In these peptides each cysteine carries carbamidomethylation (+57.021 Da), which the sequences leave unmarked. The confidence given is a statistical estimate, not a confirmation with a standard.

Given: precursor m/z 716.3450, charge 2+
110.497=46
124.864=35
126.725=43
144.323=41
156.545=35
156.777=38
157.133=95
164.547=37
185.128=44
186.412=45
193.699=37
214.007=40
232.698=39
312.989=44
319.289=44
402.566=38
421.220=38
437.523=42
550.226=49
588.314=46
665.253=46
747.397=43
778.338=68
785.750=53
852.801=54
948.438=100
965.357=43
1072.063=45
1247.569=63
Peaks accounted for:
m/z 157.133: a2
m/z 185.128: b2
m/z 550.226: y4
m/z 665.253: y5
m/z 778.338: y6
m/z 948.438: y8
m/z 1247.569: y11
Candidate peptides:
  ALGNQGIIDDMER | high, 90%
Modified residues: none | Elemental formula: C58H98N18O22S | Calculated monoisotopic mass: 1430.6824 Da | Error: -4.8 ppm | Source protein: UDP-N-acetylhexosamine pyrophosphorylase (UAP1, A0A671W0J6) | Protein positions: 230-242 | Observed mass: 1430.675 Da | Order not shown by the fragments: A1-L2, G3-Q5, G6-I7, D10-R13

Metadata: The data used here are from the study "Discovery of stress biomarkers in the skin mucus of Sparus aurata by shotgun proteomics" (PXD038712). Sample species: Sparus aurata. The sample: material: skin mucus; treatment: hypoxia. Proteins were cut into peptides with trypsin. Recorded on Q Exactive.